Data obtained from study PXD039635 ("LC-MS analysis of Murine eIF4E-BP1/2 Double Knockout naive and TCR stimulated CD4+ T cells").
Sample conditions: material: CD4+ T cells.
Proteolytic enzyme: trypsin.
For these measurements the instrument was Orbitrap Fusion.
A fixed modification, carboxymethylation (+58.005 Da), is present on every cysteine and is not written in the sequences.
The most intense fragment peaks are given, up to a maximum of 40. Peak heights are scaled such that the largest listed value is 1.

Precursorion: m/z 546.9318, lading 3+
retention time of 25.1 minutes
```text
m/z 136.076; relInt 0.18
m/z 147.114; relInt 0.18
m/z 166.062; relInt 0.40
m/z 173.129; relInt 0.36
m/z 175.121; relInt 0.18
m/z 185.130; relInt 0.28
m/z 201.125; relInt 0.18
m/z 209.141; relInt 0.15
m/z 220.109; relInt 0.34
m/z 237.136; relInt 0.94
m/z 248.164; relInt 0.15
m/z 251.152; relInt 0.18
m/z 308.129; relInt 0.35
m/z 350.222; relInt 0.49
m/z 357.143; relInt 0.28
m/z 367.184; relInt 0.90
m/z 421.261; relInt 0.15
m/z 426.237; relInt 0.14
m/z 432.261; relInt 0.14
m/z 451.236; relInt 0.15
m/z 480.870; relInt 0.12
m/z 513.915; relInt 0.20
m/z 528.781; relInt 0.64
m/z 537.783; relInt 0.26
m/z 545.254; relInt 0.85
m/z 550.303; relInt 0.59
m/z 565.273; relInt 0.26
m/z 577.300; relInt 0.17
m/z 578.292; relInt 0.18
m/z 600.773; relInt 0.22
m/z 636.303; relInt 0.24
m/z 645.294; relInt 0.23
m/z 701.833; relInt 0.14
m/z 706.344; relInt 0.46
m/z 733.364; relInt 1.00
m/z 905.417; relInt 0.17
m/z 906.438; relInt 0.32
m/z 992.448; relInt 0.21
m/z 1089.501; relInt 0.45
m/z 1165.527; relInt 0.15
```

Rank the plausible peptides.
1. VHLAEPSGDPAKECK (confidence 0.99)

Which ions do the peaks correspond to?
y1 147.114
y2 308.129
y4 565.273
y5 636.303
y6 733.364
y6 2+ 367.184
y8 905.417
y9 992.448
y10 1089.501
y10 2+ 545.254
y12 2+ 645.294
y13 2+ 701.833
y14 3+ 513.915
b2 237.136
b3 350.222
b4 421.261
b5 550.303
b9 906.438
y11-H2O 2+ 600.773
a2 209.141
internal-LA 185.130
internal-HL 251.152
internal-PSGD 357.143
internal-PAKE 426.237
internal-HLAE 451.236